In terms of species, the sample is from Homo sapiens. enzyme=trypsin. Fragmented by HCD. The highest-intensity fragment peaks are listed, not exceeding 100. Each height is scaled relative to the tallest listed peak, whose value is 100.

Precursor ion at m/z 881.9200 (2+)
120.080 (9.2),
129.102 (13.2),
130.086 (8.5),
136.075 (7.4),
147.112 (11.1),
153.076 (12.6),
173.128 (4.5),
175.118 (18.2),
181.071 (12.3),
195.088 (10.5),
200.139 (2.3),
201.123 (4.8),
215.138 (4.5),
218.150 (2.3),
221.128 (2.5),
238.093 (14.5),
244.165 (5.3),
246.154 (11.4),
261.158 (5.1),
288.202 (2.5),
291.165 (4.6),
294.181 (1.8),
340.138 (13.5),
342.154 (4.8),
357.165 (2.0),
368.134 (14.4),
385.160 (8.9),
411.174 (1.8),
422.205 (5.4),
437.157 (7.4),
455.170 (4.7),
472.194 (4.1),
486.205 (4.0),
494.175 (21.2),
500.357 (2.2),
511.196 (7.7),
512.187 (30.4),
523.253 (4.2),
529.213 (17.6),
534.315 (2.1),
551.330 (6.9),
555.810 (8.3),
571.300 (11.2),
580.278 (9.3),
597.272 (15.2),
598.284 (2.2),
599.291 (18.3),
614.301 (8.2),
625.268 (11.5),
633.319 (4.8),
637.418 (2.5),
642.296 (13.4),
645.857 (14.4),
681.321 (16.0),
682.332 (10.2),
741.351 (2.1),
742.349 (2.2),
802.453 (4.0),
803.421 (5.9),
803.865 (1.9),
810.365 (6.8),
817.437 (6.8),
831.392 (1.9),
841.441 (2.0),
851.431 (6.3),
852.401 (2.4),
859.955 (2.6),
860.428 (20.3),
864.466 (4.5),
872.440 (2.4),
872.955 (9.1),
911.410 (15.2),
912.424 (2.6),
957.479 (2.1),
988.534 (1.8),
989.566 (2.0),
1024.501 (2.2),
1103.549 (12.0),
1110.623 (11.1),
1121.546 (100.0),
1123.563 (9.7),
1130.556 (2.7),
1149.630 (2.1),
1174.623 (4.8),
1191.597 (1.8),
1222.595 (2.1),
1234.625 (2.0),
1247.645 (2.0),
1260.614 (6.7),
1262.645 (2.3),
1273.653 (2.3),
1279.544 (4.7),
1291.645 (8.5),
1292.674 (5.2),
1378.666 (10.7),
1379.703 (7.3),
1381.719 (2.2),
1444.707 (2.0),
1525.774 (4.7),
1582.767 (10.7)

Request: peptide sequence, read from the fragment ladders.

Neutral mass 1761.825 Da (precursor m/z 881.9200, 2+).

y ladder as read from the C-terminus, with water plus a proton (19.018) as the base:
y1 147.112: +128.094 = K
y3 291.165: +144.053 = a gap that could be G + S
y4 422.205: +131.040 = M
y5 523.253: +101.048 = T
y6 580.278: +57.025 = G
y7 681.321: +101.043 = T
y8 810.365: +129.044 = E
y9 911.410: +101.045 = T
y10 1024.501: +113.091 = L/I
y11 1121.546: +97.045 = P
y12 1234.625: +113.079 = L/I
y13 1291.645: +57.020 = G
y(n) 1582.767: +291.122 = a gap that could be Q + Y
Going from the last y ion to the whole peptide (MH+): 180.07 = H with the terminal +43.01

b series (read from the N-terminus; start 1.007, a proton):
b1 181.071: +180.064 = H with the terminal +43.01
b2 238.093: +57.022 = G
b3 385.160: +147.067 = F
b4 472.194: +87.034 = S
b5 529.213: +57.019 = G
b6 642.296: +113.083 = L/I

From these steps alone: (carb)-HGFSGLPLTETGTM[gap 144.053]K. Mass does not tell L from I, so L stands for either.

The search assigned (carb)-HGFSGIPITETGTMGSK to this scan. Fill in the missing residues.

The gap of 144.053 is GS, calculated 144.053.
Peptide mass: 1761.836 Da (calculated).

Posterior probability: 99%
Assignments: {"147.112": "y1", "291.165": "y3", "422.205": "y4", "523.253": "y5", "580.278": "y6", "681.321": "y7", "810.365": "y8", "911.410": "y9", "1024.501": "y10", "1121.546": "y11", "1234.625": "y12", "1291.645": "y13", "1582.767": "y16", "181.071": "b1", "238.093": "b2", "385.160": "b3", "472.194": "b4", "529.213": "b5", "642.296": "b6", "129.102": "y1-H2O", "130.086": "y1-NH3", "153.076": "a1", "357.165": "a3", "614.301": "a6", "215.138": "internal IT", "120.080": "imm. F"}